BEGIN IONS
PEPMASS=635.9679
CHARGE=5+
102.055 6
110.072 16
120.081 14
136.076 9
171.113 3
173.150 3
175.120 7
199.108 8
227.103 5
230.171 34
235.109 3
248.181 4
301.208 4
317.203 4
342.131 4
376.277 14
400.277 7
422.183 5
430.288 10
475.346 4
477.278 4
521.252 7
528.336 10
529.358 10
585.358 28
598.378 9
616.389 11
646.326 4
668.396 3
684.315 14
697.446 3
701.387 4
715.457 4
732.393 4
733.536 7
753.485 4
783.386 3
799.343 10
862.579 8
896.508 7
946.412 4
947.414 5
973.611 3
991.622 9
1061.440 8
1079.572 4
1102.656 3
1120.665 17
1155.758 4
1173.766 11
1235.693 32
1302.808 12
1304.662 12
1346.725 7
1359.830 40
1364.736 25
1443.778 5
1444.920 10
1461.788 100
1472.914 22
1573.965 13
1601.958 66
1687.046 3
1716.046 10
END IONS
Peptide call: (+229.16)-SLVSVTK(+229.16)EGLELPEDEEEK(+229.16)K(+229.16)
Posterior probability: 0.99
Modifications: a TMT 6/10/11-plex tag on the N-terminus, a TMT 6/10/11-plex tag on K7, a TMT 6/10/11-plex tag on K19 and a TMT 6/10/11-plex tag on K20; Chemical formula: C129[13C]16H243N27[15N]4O46; Monoisotopic mass: 3174.8047 Da; Error: -0.5 ppm; Bonds covered: 18 of 19; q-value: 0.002; Precursor neutral mass: 3174.803 Da; Residues whose order the peaks leave open: T6-K7
Labelled peaks: 1461.788: y8, 1601.958: b11, 1359.830: b9, 230.171: tag ion, 1235.693: y6, 1364.736: y7, 1472.914: b10, 1120.665: y5, 376.277: y1, 1573.965: a11, 1302.808: b8, 1173.766: b7, 616.389: b4, 1444.920: a10, 529.358: b3, 430.288: b2, 598.378: b4-H2O, 991.622: y4, 199.108: internal-PE-CO, 862.579: y3, 733.536: y2, 1346.725: y7-H2O, 102.055: Imm-E, 1443.778: y8-H2O, 227.103: internal-PE, 317.203: b1, 715.457: b5, 1155.758: b7-H2O, 342.131: internal-PED, 1102.656: y5-H2O, 973.611: y4-H2O, 697.446: b5-H2O, 171.113: internal-GL

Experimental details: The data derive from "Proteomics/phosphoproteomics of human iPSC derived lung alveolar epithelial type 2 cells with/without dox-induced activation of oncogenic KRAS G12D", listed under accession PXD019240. The biological source of the sample is Homo sapiens. The sample: strain: iPSC line with NKX2-1 GFP and SFTPC tdTomato reporters; material: iPSC-derived alveolar epithelial type 2 cells; genotype: doxycycline-inducible KRAS G12D in AAVS1; extract: whole proteome; tmt mix: doxycycline vs vehicle. Protease for the digest: trypsin. The peptides were measured on Q Exactive HF-X. Processing: isotope clusters collapsed and converted to charge 1; other peaks left as measured.